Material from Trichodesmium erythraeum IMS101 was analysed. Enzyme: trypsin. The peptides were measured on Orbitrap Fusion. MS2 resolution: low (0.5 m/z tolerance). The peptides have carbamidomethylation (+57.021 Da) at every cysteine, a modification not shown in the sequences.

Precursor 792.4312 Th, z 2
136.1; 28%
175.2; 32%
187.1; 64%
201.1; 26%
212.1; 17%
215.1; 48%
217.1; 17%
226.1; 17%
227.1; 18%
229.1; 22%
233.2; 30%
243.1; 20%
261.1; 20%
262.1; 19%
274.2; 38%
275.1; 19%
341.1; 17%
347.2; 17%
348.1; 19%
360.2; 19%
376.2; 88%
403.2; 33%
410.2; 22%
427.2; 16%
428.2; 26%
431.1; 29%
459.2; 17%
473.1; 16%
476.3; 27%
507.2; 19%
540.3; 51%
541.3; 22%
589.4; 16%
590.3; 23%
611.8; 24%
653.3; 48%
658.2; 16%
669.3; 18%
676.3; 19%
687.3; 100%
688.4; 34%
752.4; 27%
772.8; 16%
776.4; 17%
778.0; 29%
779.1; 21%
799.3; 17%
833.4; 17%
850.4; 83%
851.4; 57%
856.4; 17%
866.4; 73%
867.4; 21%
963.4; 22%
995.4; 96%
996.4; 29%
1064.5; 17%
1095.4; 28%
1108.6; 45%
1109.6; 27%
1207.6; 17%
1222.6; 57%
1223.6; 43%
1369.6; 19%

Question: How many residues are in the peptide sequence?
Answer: Residue count: 13.

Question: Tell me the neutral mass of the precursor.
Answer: Taking the proton mass 1.00728 off the m/z and then multiplying by 2 gives 1582.848 Da.

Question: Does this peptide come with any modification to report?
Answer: No, there is none to report.

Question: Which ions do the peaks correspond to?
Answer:
* 175.2 = y1
* 187.1 = a2
* 215.1 = b2
* 274.2 = y2
* 403.2 = y3
* 459.2 = b4-NH3
* 476.3 = b4
* 540.3 = y4
* 541.3 = y4 M+1
* 589.4 = b5
* 611.8 = y10^2+
* 653.3 = y5
* 752.4 = y6
* 866.4 = y7
* 867.4 = y7 M+1
* 995.4 = y8
* 996.4 = y8 M+1
* 1108.6 = y9
* 1109.6 = y9 M+1
* 1222.6 = y10
* 1223.6 = y10 M+1
* 1369.6 = y11

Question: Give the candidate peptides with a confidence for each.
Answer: TLFNLENVLHEVR
Probability correct: 99%

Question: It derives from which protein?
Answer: 4-hydroxy-3-methylbut-2-en-1-yl diphosphate synthase (ferredoxin) (ispG, Q10W70), residues 321 to 333.